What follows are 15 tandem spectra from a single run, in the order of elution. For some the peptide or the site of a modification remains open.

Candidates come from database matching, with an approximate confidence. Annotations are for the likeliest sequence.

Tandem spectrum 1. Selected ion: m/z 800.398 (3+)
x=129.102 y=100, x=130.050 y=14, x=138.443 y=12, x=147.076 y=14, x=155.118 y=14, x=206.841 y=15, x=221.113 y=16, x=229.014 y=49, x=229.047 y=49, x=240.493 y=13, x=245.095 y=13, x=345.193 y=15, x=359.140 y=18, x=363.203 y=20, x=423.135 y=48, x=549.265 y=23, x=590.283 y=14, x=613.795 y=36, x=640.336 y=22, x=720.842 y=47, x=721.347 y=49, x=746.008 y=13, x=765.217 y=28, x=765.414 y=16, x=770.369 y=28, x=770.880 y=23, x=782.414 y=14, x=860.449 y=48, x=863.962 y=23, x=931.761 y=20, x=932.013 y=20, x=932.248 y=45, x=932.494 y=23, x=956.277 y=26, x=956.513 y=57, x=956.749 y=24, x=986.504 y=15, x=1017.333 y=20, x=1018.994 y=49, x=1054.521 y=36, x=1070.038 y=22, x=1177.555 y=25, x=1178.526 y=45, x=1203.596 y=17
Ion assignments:
221.113  y2+ +TT
860.449  y8+
1018.994  y20++
363.203  b3+ +KYA
549.265  b11++
613.795  b12++ +E
720.842  b14++ +VD
770.369  b15++ +V
1054.521  b20++
345.193  b3-H2O+
721.347  b14++ M+1
Candidate: KYAPISGGDHAEVDVPKSQQATT
Estimated probability: 90%

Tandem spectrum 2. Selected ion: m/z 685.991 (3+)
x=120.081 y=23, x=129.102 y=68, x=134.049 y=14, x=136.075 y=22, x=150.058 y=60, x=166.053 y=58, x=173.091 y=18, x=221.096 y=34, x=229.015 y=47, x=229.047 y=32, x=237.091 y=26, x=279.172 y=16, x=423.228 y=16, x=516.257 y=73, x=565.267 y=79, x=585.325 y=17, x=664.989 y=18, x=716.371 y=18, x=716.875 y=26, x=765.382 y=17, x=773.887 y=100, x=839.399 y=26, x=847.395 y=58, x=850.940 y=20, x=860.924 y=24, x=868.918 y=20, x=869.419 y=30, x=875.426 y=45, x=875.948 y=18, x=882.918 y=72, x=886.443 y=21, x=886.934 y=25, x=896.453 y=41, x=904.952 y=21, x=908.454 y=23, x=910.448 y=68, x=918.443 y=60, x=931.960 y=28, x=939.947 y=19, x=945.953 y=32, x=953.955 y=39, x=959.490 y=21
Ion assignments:
150.058  y1+ +M
221.096  y2+ +A
716.371  b12++
773.887  b13++ +D
847.395  b14++ +M[Oxidation]
882.918  b15++ +A
918.443  b16++ +A
953.955  b17++ +A
765.382  b13-NH3++
136.075  immonium Y
716.875  b12++ M+1
Candidate: KARLAEQAERYDDM[Oxidation]AAAM
Estimated probability: 90%

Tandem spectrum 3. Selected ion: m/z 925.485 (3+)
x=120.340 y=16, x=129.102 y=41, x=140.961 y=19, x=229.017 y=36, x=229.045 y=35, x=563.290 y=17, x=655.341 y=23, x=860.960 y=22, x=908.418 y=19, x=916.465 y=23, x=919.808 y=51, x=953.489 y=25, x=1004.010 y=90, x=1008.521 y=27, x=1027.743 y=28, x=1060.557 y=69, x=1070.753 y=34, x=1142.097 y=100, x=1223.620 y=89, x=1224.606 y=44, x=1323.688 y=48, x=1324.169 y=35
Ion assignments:
953.489  y17++
1004.010  y18++ +T
1060.557  y19++ +I
1142.097  y20++ +Y
1223.620  y21++ +Y
1323.688  y23++ +SI
655.341  b5+
916.465  y16-NH3++
919.808  precursor-NH3+++
Candidate: KSIYYITGESKEQVANSAFVERVR
Estimated probability: 90%

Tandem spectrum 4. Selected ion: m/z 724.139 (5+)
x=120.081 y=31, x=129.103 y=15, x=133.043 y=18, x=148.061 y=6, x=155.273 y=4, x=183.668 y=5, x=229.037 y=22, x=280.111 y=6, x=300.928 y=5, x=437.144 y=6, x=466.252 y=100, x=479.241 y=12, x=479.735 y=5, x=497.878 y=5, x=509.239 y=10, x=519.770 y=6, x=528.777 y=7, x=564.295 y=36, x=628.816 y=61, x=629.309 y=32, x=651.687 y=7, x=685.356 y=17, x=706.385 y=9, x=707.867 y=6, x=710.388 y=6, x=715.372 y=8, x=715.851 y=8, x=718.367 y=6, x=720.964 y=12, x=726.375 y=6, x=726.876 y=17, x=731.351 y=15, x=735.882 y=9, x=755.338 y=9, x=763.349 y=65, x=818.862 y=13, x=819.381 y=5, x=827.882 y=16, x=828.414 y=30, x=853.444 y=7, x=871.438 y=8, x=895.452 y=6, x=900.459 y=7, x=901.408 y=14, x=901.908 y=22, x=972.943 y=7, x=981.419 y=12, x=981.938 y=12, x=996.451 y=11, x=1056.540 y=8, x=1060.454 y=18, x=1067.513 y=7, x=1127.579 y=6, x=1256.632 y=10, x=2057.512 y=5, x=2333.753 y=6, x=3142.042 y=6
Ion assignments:
466.252  y4+
763.349  y13++
509.239  y13+++
827.882  y14++ +E
901.408  y15++ +F
981.419  y16++ +C[Carbamidomethyl]
629.309  b5+
479.241  b8++ +QLS
1056.540  b9+ +V
528.777  b9++
1127.579  b10+ +A
564.295  b10++
1256.632  b11+ +E
628.816  b11++
685.356  b12++ +I
735.882  b13++ +T
828.414  b15++ +NA
731.351  y13-CH4SO++
818.862  y14-H2O++
519.770  b9-H2O++
726.876  b13-H2O++
120.081  immonium F
133.043  immonium C(cam)
901.908  y15++ M+1
Candidate: KAYHEQLSVAEITNAC[Carbamidomethyl]FEPANQM[Oxidation]VKC[Carbamidomethyl]DPRHG
Estimated probability: 90%

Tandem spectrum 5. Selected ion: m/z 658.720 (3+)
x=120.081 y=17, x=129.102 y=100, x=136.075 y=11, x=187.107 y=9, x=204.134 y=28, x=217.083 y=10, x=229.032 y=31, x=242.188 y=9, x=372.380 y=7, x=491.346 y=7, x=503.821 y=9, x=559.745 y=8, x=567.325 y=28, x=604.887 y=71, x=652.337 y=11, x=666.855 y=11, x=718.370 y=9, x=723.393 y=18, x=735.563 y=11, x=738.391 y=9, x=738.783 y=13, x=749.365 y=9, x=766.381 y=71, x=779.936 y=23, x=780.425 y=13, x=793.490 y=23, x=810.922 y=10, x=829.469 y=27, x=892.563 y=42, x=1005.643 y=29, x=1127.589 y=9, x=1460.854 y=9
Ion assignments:
204.134  y2+ +KG
604.887  y11++
766.381  b7+
666.855  b12++
723.393  b13++ +L
779.936  b14++ +L
829.469  b15++ +V
187.107  y2-NH3+
738.391  a7+
567.325  int PRVVD
Candidate: KNAHVTDPRVVDLLVIKG
Estimated probability: 90%

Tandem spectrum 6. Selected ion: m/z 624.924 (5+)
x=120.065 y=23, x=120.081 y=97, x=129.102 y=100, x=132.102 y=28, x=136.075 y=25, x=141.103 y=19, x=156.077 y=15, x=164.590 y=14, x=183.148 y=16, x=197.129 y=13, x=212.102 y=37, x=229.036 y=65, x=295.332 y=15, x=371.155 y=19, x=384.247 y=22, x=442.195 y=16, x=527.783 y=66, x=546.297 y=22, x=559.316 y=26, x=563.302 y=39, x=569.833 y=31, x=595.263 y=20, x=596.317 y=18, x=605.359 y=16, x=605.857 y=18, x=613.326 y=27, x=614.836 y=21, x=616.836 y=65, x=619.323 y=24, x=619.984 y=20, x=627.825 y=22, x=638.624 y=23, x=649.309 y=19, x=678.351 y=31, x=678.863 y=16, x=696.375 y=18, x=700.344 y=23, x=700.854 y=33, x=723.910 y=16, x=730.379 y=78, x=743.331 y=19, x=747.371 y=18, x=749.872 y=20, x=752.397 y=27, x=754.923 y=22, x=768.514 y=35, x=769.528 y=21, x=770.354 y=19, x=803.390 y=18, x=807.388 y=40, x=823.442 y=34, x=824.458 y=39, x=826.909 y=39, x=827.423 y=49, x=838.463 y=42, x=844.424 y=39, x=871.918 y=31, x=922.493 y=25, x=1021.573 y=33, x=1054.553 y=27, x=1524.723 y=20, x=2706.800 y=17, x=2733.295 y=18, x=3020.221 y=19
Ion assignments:
546.297  y4+
730.379  y6+ +PS
844.424  y7+ +N
1054.553  y9+ +PL
527.783  y9++
563.302  y10++ +A
627.825  y11++ +E
678.351  y12++ +T
613.326  b5+
826.909  b14++
696.375  b6-H2O+
595.263  b10-NH3++
120.081  immonium F
Candidate: KDQLQTFSEEHPVLLTEAPLNPSKNRE
Estimated probability: 90%

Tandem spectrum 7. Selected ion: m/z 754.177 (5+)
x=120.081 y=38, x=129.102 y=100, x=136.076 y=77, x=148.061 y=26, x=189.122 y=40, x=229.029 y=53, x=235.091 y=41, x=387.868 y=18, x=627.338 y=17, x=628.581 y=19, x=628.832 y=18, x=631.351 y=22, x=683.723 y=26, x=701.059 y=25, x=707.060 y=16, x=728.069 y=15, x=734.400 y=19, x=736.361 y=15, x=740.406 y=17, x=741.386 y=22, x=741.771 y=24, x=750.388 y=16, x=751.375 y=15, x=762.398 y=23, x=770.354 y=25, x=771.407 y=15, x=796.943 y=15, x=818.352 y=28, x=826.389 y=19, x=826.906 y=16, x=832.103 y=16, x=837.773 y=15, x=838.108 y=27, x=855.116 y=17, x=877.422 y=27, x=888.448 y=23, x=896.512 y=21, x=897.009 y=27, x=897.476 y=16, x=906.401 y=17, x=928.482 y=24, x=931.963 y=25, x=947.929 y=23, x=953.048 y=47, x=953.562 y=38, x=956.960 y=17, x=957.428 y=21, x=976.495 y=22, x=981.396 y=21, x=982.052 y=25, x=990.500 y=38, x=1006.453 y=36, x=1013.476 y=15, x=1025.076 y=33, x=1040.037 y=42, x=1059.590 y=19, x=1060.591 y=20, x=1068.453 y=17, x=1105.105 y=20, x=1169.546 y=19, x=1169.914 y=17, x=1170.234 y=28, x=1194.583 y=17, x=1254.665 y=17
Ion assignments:
189.122  y2+ +VA
631.351  y7+
762.398  y8+ +M
877.422  y9+ +D
1006.453  y10+ +E
1169.546  y11+ +Y
928.482  b8+
627.338  b11++ +PLD
896.512  b16++
953.048  b17++ +I
1025.076  b19++ +GS
683.723  b19+++
1105.105  b20++ +C[Carbamidomethyl]
837.773  b23+++ +TNS
1169.914  b32+++
136.076  immonium Y
838.108  b23+++ M+1
897.009  b16++ M+1
Candidate: KVAEKEGWPLDIRVGLIGSC[Carbamidomethyl]TNSSYEDMGRSAAVA
Estimated probability: 90%

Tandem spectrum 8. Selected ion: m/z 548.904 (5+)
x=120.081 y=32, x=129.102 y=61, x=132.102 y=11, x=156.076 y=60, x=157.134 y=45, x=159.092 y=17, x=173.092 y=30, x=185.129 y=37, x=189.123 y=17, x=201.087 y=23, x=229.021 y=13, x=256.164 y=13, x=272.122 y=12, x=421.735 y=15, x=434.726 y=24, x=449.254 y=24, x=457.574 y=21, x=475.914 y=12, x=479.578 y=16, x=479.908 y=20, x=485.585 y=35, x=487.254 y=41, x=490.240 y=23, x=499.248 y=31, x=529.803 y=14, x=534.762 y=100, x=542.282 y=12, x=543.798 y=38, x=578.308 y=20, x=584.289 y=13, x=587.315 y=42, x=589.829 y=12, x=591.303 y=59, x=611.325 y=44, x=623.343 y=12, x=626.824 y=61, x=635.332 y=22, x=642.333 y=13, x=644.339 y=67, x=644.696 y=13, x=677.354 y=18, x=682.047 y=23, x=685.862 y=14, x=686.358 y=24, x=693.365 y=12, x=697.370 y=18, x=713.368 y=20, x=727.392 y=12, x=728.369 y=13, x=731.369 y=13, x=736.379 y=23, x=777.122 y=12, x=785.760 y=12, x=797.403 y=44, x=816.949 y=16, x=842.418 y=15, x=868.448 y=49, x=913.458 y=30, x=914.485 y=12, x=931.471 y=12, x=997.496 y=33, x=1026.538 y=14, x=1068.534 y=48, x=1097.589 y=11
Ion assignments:
132.102  y1+ +L
189.123  y2+ +G
591.303  y6+
682.047  y21+++
584.289  b5+
697.370  b6+ +I
644.339  y7-H2O+
914.485  y10-H2O+
693.365  y15-NH3++
490.240  b9-NH3++
120.081  immonium F
159.092  immonium W
Candidate: KGPDWILGEIKTSGLRGRGGAGFPTGL
Estimated probability: 60%

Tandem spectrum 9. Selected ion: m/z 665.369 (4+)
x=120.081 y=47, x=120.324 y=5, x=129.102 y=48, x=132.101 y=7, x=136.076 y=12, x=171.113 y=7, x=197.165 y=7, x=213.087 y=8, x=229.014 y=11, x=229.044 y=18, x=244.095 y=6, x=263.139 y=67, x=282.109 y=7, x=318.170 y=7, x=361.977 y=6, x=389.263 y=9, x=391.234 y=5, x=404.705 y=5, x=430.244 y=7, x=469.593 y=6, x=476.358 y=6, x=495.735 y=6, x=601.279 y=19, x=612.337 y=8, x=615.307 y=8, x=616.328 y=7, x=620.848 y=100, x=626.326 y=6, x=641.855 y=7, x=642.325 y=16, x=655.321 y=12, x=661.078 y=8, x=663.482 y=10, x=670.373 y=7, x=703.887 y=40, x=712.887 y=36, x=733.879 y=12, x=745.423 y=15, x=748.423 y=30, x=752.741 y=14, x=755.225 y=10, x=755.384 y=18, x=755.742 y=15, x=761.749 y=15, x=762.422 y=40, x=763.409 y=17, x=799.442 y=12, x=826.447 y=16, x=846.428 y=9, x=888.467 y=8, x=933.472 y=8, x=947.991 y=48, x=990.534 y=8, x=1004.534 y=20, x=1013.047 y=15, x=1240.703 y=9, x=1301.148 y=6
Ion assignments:
263.139  y2+ +PF
620.848  b10++
712.887  b12++ +PS
762.422  b13++ +V
826.447  b14++ +Q
947.991  b16++ +QD
1004.534  b17++ +I
761.749  b19+++ +KF
799.442  b20+++ +L
990.534  y8-NH3+
612.337  b10-NH3++
703.887  b12-H2O++
171.113  int IG
213.087  int DP
120.081  immonium F
Candidate: KRLIGRTWNDPSVQQDIKFLPF
Estimated probability: 90%

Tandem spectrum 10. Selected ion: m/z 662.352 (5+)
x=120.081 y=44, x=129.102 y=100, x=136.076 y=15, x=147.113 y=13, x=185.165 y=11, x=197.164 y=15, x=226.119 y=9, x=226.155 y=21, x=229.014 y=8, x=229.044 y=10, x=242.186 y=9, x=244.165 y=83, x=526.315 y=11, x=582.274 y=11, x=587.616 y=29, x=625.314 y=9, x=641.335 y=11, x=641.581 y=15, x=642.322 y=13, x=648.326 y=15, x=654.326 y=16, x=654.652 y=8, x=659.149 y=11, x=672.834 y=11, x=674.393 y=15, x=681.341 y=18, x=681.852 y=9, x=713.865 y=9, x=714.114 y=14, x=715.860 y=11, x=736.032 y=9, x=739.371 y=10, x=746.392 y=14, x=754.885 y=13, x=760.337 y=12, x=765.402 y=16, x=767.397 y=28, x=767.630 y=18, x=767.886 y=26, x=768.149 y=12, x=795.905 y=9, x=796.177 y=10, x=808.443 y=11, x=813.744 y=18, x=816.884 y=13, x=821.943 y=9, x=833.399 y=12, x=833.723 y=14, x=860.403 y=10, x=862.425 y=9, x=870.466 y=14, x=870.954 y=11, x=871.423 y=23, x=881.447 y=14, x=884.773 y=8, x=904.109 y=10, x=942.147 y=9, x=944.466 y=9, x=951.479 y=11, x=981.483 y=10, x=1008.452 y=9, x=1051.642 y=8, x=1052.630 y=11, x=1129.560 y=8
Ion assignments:
147.113  y1+ +K
244.165  y2+ +P
1051.642  y9+
526.315  y9++
674.393  y12++ +PQA
242.186  b2+ +KI
681.341  b11++
754.885  b12++ +F
587.616  b14+++ +HD
625.314  b15+++ +I
654.326  b16+++ +S
951.479  b24+++
129.102  y1-H2O+
226.155  y2-H2O+
672.834  b11-NH3++
120.081  immonium F
Candidate: KIIFEDDRC[Carbamidomethyl]LAFHDISPQAPTHFLVIPK
Estimated probability: 90%

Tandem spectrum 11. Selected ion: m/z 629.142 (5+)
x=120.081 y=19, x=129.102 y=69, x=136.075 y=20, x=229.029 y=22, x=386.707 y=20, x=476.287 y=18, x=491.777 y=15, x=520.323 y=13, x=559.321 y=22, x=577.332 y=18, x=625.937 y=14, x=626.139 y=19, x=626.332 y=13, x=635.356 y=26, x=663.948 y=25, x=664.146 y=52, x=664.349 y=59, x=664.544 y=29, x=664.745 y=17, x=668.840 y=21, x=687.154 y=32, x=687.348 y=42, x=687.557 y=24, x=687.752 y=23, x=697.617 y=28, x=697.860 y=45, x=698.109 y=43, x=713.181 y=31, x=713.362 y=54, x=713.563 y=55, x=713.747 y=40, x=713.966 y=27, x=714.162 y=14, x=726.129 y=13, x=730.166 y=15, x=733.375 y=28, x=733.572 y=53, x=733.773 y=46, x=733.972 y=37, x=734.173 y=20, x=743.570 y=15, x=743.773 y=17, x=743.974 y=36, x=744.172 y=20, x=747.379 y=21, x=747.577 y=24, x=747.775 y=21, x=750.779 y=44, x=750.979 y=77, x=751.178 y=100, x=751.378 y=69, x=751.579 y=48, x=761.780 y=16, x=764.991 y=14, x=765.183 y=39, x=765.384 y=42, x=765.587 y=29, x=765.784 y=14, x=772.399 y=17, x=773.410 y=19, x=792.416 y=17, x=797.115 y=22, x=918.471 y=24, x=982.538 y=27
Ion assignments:
520.323  y4+
635.356  y5+ +D
772.399  y6+ +H
386.707  y6++
982.538  y8+ +PL
491.777  y8++
773.410  y19+++
792.416  y20+++ +G
664.349  y11-H2O++
120.081  immonium F
136.075  immonium Y
Candidate: KLIPDSIGKDIEKAC[Carbamidomethyl]QSIYPLHDVFVR
Estimated probability: 60%

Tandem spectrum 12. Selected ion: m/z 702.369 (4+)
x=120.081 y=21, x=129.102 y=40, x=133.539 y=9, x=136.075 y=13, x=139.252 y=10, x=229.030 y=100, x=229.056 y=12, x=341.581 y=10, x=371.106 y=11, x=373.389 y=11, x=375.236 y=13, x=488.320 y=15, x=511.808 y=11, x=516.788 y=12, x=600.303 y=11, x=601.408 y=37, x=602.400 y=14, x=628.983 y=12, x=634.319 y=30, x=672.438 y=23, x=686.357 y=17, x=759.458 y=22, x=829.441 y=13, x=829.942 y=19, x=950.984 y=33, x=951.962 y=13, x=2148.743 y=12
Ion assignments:
375.236  y3+ +SLR
488.320  y4+ +I
601.408  y5+ +L
672.438  y6+ +A
759.458  y7+ +S
829.441  b14++
950.984  b16++ +QD
634.319  b16+++
120.081  b2-H2O++
829.942  b14++ M+1
Candidate: KQAEFGRREIEIAEQDM[Oxidation]SALISLR
Estimated probability: 90%

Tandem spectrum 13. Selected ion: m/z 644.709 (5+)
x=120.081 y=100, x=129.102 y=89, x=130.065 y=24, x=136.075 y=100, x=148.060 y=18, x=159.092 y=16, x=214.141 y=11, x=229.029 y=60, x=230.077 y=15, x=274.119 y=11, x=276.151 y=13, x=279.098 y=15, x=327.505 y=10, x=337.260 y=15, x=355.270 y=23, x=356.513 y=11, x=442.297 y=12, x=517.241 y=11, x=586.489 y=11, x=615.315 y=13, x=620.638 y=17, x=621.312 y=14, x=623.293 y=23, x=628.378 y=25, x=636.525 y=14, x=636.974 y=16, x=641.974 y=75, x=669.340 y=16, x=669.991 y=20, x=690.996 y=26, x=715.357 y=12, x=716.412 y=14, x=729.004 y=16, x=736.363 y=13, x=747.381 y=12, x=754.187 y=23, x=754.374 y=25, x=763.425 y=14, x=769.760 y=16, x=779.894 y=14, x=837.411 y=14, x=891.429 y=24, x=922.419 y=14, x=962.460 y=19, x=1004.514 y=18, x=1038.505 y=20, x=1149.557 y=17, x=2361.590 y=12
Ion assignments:
148.060  y1+ +E
276.151  y2+ +K
517.241  y9++
962.460  y17++
641.974  y17+++
690.996  y18+++ +F
355.270  b3+ +KLI
442.297  b4+ +S
628.378  b5+ +W
1149.557  b9+
337.260  b3-H2O+
230.077  int DN
274.119  int SW
279.098  int YD
120.081  immonium F
136.075  immonium Y
159.092  immonium W
Candidate: KLISWYDNEFGYSNRVVDLM[Oxidation]AHMASKE
Estimated probability: 50%
Other contenders: KLISWYDNEFGYSNRVVDLMAHM[Oxidation]ASKE (40%)
The fragments leave the site open.

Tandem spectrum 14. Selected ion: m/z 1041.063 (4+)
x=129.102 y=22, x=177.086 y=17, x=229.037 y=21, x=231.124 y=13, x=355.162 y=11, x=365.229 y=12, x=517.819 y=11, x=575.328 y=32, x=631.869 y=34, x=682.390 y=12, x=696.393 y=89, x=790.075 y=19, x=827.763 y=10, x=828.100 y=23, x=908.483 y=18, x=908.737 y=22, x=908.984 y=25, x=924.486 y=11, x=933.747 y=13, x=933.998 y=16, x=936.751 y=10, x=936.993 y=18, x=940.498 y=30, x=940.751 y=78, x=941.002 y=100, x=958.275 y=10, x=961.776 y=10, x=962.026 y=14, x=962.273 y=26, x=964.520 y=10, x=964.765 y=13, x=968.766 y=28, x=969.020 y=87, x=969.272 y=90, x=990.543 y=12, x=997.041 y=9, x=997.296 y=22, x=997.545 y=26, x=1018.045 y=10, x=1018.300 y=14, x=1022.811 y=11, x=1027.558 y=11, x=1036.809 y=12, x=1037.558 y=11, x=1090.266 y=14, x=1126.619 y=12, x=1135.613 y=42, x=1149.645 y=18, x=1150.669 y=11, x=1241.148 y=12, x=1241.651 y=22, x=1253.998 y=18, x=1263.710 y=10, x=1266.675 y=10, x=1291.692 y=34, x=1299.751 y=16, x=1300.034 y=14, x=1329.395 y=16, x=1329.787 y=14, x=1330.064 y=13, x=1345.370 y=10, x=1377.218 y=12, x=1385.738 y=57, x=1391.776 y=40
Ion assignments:
177.086  y2+ +TG
1385.738  y24++
365.229  b3+ +KHV
517.819  b9++
1149.645  b10+ +D
575.328  b10++
631.869  b11++ +L
1391.776  b12+ +E
696.393  b12++
908.483  b24+++
1135.613  b29+++
1377.218  y24-NH3++
1036.809  precursor-NH3++++
355.162  int PEQ
Candidate: KHVPRAVFVDLEPTVIDEVRTGTYRQLFHPEQLITG
Estimated probability: 60%

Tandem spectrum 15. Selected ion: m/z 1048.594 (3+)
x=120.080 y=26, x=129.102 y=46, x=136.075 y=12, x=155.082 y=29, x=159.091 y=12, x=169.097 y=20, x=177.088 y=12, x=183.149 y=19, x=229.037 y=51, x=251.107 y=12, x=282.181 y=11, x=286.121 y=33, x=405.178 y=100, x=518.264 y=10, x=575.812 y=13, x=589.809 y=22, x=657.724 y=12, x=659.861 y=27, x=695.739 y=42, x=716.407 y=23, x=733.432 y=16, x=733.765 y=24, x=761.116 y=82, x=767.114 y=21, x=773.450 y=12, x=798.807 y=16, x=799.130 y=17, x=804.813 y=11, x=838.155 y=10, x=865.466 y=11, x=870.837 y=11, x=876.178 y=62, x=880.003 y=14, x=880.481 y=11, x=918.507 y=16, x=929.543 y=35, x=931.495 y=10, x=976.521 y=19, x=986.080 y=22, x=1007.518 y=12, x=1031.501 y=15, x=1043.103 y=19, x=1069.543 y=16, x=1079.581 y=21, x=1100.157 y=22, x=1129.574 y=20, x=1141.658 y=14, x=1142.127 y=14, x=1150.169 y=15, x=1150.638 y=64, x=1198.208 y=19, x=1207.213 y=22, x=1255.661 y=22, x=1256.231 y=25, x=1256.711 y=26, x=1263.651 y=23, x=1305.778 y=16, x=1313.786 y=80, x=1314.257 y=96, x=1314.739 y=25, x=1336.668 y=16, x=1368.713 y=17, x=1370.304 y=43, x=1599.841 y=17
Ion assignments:
251.107  y2+ +MT
405.178  y4+ +PG
518.264  y5+ +L
880.003  b16++
929.543  b17++ +V
986.080  b18++ +L
1043.103  b19++ +N
1150.169  b21++ +LT
1256.231  b23++ +LV
1370.304  b25++ +DL
976.521  y18-NH3++
169.097  b2-NH3+
282.181  b3-NH3+
1141.658  b21-NH3++
1198.208  b22-NH3++
286.121  int PGM
136.075  immonium Y
Candidate: KGISPVPINLRVYSPHVLNLTLVDLPGMT
Estimated probability: 90%

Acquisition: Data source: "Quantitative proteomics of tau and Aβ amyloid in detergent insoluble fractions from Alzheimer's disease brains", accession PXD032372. The sample derives from Homo sapiens. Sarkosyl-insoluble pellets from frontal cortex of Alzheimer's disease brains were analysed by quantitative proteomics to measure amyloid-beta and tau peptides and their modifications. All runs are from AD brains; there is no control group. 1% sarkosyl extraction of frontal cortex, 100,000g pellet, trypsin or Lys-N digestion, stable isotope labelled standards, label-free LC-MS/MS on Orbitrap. Sample details: material: frontal cortex; clinical group: Alzheimer's disease. The proteins were cleaved with Lys-N. Mass spectrometer Orbitrap Eclipse, fragmentation HCD.